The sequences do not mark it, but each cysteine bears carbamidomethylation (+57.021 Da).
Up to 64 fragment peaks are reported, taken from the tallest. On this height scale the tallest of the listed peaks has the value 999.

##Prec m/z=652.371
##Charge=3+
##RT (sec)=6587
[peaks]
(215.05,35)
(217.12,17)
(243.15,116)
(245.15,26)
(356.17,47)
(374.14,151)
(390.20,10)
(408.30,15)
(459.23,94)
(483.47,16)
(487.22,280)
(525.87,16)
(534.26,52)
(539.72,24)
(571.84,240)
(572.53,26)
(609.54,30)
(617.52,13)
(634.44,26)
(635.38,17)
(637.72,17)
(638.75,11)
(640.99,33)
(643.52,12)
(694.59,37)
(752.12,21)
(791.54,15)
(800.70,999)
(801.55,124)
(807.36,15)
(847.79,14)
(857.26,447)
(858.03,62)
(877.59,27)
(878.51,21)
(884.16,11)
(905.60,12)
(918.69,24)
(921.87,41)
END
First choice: LELPDGIRALGYTNVPVK
Confidence in the match: secure
Formula: C89H147N23O26
Theoretical neutral mass: 1954.0888 Da
Backbone bonds with an ion: 7 of 17
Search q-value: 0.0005
From protein: Large ribosomal subunit protein bL9 (rplI, P37437)
Residues: 115-132
Species: Bacillus subtilis
Annotated peaks:
* 215.05 = a2+
* 243.15 = b2+
* 356.17 = b3+
* 487.22 = y9-H2O++ or y9-NH3++
* 534.26 = y15+++
* 539.72 = b10++
* 571.84 = y16+++
* 609.54 = y11++
* 640.99 = b12-H2O++
* 694.59 = y13++
* 752.12 = y14++
* 800.70 = y15++
* 857.26 = y16++
* 921.87 = y17++

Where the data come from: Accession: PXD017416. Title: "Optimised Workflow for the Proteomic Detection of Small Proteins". The biological source of the sample is Bacillus subtilis subsp. subtilis str. 168. Sample conditions: strain: 168 trp+; material: cells; extract: Lys-C digest; method: LTQ Orbitrap Elite, CID. Fragmentation was carried out by CID. Fragment masses are of low resolution, good to about 0.5 m/z.